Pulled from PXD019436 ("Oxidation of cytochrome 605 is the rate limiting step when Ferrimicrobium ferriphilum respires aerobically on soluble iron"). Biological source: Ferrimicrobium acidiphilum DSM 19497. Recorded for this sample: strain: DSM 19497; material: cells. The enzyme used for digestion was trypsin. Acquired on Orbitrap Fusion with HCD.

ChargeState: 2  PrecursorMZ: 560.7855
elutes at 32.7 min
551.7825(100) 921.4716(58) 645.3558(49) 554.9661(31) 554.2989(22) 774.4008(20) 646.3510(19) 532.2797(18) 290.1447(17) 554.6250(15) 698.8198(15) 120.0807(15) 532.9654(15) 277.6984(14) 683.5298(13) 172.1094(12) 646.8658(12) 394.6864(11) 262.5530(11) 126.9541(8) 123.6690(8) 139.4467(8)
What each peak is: 290.1447 = y2; 532.2797 = y4; 645.3558 = y5; 774.4008 = y6; 921.4716 = y7; 172.1094 = a2; 551.7825 = p-H2O 2+; 120.0807 = imm(F)
What it could be:
1. QAFELEIDR	99%
Chemical formula: C49H77N13O17
Error: +0.4 ppm
Matched intensity: 59%
Cleavages seen: 5 of 8
From protein: Transcriptional regulator MraZ (mraZ, A0A0D8FWL5)
Species: Ferrimicrobium acidiphilum
Precursor neutral mass: 1119.556 Da
Order not fixed by the main ion series: Q1-A2, E6-I7, D8-R9